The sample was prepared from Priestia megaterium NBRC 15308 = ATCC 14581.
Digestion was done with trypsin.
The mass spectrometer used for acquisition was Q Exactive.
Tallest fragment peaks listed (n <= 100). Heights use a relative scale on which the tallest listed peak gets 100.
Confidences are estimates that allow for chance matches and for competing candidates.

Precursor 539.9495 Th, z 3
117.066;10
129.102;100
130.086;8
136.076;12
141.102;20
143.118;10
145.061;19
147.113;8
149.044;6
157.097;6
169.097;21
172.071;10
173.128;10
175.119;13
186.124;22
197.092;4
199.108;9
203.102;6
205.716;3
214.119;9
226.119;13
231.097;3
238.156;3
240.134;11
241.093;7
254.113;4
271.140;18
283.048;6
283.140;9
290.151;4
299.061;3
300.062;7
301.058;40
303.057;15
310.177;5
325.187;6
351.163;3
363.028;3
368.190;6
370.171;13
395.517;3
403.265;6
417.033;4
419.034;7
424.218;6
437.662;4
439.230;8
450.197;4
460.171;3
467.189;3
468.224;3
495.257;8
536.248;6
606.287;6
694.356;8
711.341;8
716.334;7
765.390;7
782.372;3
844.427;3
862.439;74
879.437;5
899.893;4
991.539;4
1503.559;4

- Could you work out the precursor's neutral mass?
  The neutral mass is 1616.827 Da, from (m/z − 1.00728) × 3.

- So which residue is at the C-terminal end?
  Lysine, written K.

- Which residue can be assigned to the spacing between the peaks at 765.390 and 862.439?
  The step is 97.049; proline (P) has residue mass 97.053 and matches it.

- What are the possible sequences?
  SGNGVNVKPAAQANYK - 99%

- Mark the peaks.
  117.07 is a2, 129.10 is y1-H2O, 130.09 is y1-NH3, 136.08 is immonium Y, 145.06 is b2, 147.11 is y1, 240.13 is int(PAA), 241.09 is b3-H2O, 271.14 is int(NGV), 310.18 is y2, 368.19 is int(PAAQ), 424.22 is y3, 439.23 is int(PAAQA), 495.26 is y4, 606.29 is y5-NH3, 694.36 is y6, 765.39 is y7, 862.44 is y8

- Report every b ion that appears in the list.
  b2.

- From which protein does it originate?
  M6 family metalloprotease domain protein (BG04_4689, A0A0B6AKU2), residues 132 to 147.

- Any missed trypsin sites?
  No, none.

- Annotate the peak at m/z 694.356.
  The ion at m/z 694.356 is y6, corresponding to the last 6 residues (AQANYK), charge 1+.